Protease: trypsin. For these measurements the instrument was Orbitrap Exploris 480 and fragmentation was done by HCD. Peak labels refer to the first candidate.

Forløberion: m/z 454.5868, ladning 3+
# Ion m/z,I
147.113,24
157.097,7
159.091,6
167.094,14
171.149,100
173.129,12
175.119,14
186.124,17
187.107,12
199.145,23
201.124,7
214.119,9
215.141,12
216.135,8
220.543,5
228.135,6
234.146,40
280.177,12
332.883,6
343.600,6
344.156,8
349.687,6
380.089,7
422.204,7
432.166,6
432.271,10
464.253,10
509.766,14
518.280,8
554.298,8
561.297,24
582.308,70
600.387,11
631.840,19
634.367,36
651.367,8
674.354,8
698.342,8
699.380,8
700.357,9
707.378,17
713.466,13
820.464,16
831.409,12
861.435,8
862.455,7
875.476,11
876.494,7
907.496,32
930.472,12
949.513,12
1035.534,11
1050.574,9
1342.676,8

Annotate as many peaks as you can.
y1 = 147.113, y2 = 234.146, y4 = 464.253, y6 = 707.378, y7 = 820.464, y8 = 907.496, y9^2+ = 518.280, y11^2+ = 582.308, y12^2+ = 631.840, b2 = 199.145, y2-H2O = 216.135, y9-NH3^2+ = 509.766, a2 = 171.149, internal VG = 157.097, internal SL-CO = 173.129, internal VS = 187.107, internal SL = 201.124, internal VGA = 228.135, internal GAQS = 344.156

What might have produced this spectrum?
VVGAQSLKDMVSK
Probability: 0.99

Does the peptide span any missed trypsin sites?
It contains 1, located after K8.

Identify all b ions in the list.
b2.

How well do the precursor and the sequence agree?
By calculation the m/z is 454.5868, which means an error of +0.1 ppm.

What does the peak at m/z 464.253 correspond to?
The ion y4 gives the peak at m/z 464.253; it corresponds to the last 4 residues (MVSK), charge 1+.